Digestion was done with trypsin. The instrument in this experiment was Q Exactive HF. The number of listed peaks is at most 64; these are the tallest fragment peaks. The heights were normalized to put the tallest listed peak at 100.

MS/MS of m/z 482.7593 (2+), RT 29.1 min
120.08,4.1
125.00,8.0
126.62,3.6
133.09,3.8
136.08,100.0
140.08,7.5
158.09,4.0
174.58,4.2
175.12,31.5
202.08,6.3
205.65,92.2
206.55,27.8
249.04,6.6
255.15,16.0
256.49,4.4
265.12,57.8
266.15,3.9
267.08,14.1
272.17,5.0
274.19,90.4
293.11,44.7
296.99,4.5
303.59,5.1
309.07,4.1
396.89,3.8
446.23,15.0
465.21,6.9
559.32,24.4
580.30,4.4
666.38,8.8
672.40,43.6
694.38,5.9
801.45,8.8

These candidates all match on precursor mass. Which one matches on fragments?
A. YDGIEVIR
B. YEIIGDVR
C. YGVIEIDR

YEIIGDVR, listed as B. Matched b and y ions per candidate: 2 for A, 7 for B and 2 for C.

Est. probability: 99%
Interpreted peaks:
immonium Y	136.08
y1-17	158.09
y1	175.12
a2	265.12
y2	274.19
b2	293.11
y4	446.23
y5	559.32
y6	672.40
y7	801.45